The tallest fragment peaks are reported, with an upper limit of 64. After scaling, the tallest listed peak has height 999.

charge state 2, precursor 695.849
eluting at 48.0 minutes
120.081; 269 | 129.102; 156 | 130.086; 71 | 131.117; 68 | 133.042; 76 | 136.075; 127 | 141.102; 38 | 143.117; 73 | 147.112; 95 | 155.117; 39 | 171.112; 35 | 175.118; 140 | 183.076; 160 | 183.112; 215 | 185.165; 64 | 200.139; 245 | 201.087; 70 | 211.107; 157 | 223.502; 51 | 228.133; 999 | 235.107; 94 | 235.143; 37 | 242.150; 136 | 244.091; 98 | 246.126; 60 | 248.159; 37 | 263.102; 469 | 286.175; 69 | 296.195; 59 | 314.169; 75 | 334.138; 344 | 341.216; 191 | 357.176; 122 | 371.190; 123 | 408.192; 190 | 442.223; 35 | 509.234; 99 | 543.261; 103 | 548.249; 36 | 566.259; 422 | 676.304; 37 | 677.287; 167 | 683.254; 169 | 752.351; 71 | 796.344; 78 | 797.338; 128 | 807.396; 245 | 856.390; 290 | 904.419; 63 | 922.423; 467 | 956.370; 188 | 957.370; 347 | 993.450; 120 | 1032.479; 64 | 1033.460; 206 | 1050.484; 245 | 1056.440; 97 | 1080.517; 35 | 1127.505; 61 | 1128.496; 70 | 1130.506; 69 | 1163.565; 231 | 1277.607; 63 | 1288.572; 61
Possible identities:
#1 INLQDLQGTC[+57.0215]TK (confidence 0.99)
PTMs: carbamidomethylation on C10 | Bond coverage: 10 of 11 | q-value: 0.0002 | Protein: 3-hydroxy-3-methylglutaryl-coenzyme A reductase (Hmgcr, Q01237) | Location: 873-884 | Observed mass: 1389.683 Da | Order not fixed by the main ion series: L6-Q7
Fragment annotation:
147.112	y1
248.159	y2
408.192	y3
509.234	y4
566.259	y5
807.396	y7
922.423	y8
1050.484	y9
1163.565	y10
1277.607	y11
228.133	b2
341.216	b3
129.102	y1-18
130.086	y1-17
548.249	y5-18
676.304	y6-18
677.287	y6-17
904.419	y8-18
1032.479	y9-18
1033.460	y9-17
211.107	b2-17
200.139	a2
242.150	LQ internal
244.091	QD internal
357.176	LQD internal
133.042	imm(C(cam))
Probable second peptide in the scan: FDAVC[+57.0215]LTC[+57.0215]C[+57.0215]SR [z=2] - y1 175.118, b2 263.102, b3 334.138, y5 683.254, y6 796.344, y7 956.370

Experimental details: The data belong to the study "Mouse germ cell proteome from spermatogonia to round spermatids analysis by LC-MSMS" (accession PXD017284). Species of origin: Mus musculus. Sample details: material: male germ cells; fraction: fraction 3. Proteolytic enzyme: trypsin. Instrument = Q Exactive HF; fragmentation = HCD.